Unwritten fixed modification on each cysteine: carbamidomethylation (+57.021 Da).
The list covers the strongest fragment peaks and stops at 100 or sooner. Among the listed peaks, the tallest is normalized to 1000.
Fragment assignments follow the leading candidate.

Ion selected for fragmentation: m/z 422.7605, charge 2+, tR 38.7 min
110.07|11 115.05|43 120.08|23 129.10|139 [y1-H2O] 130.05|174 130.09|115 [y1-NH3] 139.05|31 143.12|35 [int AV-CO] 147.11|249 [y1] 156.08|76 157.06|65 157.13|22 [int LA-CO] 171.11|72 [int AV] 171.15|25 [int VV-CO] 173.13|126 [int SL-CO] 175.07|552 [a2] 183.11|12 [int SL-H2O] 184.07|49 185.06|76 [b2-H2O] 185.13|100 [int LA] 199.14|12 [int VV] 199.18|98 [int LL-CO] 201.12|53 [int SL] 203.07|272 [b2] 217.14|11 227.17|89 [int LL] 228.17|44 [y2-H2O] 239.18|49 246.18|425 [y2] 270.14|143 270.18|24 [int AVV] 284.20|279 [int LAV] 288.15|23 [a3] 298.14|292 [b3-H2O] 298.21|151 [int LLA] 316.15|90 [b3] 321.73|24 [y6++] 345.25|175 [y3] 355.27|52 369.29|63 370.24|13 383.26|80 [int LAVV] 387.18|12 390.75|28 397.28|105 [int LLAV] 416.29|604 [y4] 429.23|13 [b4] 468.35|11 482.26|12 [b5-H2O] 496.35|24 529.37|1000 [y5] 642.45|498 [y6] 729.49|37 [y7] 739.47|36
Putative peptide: DSLLAVVK (prob. 99%)
PTMs: none
Elemental formula: C38H69N9O12
Precursor mass error: -0.1 ppm
Bonds covered: 7 of 7
Neutral mass: 843.506 Da

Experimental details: Sampled organism(s): Homo sapiens. For these spectra the fragmentation method was HCD.